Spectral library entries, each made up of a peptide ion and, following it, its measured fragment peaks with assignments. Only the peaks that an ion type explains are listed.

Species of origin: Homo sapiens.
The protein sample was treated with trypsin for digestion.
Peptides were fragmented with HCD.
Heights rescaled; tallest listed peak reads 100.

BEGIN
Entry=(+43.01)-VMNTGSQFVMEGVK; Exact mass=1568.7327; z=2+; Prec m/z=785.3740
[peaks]
(1296.626,12) "y12"
(1081.535,43) "y10"
(809.420,42) "y7"
(662.352,42) "y6"
(563.282,77) "y5"
(432.247,22) "y4"
(347.138,18) "int. MNT"
(303.203,60) "y3"
(274.121,12) "b2"
(261.090,13) "int. ME"
(246.091,55) "int. MN"
(216.097,50) "int. NT"
(198.087,14) "int. NT-H2O"
(188.102,12) "int. NT-CO"
(147.112,54) "y1"
(143.081,76) "b1"
(130.086,46) "y1-NH3"
(129.101,48) "y1-H2O"
(120.081,44) "Imm-F"
(115.087,100) "a1"
END
Confidence: almost certain, 99%

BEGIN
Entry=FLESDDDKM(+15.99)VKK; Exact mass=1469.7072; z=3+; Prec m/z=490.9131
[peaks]
(1081.522,6) "y9"
(764.440,5) "y6"
(662.333,28) "y11++"
(649.413,3) "y5"
(630.838,8) "y11-CH4SO++ 13C"
(630.337,8) "y11-CH4SO++"
(605.791,53) "y10++"
(596.784,36) "y10-H2O++"
(573.790,16) "y10-CH4SO++"
(541.269,22) "y9++"
(532.264,5) "y9-H2O++"
(509.270,7) "y9-CH4SO++"
(497.750,5) "y8++"
(440.239,6) "y7++"
(382.723,7) "y6++"
(325.210,4) "y5++"
(275.210,6) "y2"
(261.162,17) "b2"
(243.136,6) "int. LE"
(233.167,73) "a2"
(215.141,9) "int. LE-CO"
(147.114,15) "y1"
(130.088,9) "y1-NH3"
(129.104,31) "y1-H2O"
(120.082,100) "Imm-F"
END
Confidence: almost certain, 99%